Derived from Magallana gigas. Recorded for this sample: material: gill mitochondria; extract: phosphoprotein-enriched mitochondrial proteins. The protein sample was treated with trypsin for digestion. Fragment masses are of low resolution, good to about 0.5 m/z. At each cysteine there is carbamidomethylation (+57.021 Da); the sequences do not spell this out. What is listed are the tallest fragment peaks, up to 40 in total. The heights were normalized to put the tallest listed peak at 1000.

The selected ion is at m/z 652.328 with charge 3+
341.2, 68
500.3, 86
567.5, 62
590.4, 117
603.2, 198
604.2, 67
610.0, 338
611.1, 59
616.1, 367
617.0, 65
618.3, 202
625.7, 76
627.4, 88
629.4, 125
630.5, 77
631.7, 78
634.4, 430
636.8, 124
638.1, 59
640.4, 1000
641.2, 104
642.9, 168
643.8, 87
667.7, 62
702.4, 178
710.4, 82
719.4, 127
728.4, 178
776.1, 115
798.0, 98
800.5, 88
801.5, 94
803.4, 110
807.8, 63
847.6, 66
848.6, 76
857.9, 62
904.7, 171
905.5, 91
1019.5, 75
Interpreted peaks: 500.3 b5 | 590.4 y10²⁺ | 603.2 y5 | 604.2 y5 iso1 | 618.3 b11-H2O²⁺ | 627.4 b11²⁺ | 629.4 b6-H2O | 667.7 b12-H2O²⁺ | 702.4 y6 | 719.4 y12-H2O²⁺ | 728.4 y12²⁺ | 803.4 y7 | 848.6 b15²⁺ | 904.7 y8 or b16²⁺
Assignment: LATTLFEDCTTVDDLLK (0.90)
Mods: only the fixed ones
Formula: C85H139N19O31S
Monoisotopic mass: 1953.9605 Da
Intensity explained: 31%
Bond coverage: 6 of 16
Residues whose order the peaks leave open: L1-L5, F6-E7, D8-T10, D13-L15, L16-K17